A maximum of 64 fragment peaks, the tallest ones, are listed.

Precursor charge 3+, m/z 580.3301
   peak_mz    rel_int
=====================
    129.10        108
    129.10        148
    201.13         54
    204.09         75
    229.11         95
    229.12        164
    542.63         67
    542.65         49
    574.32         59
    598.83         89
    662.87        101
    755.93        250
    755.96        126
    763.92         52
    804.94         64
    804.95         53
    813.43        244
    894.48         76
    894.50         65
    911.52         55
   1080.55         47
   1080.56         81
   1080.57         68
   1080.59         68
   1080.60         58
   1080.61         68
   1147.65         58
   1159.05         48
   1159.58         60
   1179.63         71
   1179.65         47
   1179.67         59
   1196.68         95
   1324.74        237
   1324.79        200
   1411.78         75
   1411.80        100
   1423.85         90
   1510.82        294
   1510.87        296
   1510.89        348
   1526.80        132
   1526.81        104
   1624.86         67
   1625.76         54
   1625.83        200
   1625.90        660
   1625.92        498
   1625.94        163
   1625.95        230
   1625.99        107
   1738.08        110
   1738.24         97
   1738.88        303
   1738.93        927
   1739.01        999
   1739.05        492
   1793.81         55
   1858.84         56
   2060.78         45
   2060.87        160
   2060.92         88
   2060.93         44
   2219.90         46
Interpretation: IDSVKVWPRRPTGEV
Estimated probability: 0.90
PTMs: none | Calculated monoisotopic mass: 1737.9526 Da | Error: +9.1 ppm | Bond coverage: 6 of 14 | Residues whose order the peaks leave open: V6-W7, P8-V15
Labelled peaks: 911.52 -> y_8+; 1196.68 -> y_10+ +VW; 598.83 -> y_10++; 1324.74 -> y_11+ +K; 662.87 -> y_11++; 1423.85 -> y_12+ +V; 1510.87 -> y_13+ +S; 755.93 -> y_13++; 1625.90 -> y_14+ +D; 813.43 -> y_14++; 542.63 -> y_14+++; 229.12 -> b_2+ +ID; 894.48 -> y_8-NH3+; 1080.56 -> y_9-NH3+; 1179.63 -> y_10-NH3+; 804.94 -> y_14-NH3++; 201.13 -> a_2+; 574.32 -> parent-H2O+++

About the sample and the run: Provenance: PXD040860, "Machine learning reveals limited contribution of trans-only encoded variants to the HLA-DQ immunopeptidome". The sample under study is from Homo sapiens. Conditions of this sample: run type: fraction series; strain: IHW09063; material: HLA-homozygous B lymphoblastoid cells; medium: RPMI with 15% fetal bovine serum and sodium pyruvate; extract: HLA-DQ-bound peptides (SPVL3 antibody affinity eluate); fraction: RP-HPLC fraction 20. The samples were not digested with a protease. Measurements were performed with TripleTOF 5600 as the instrument.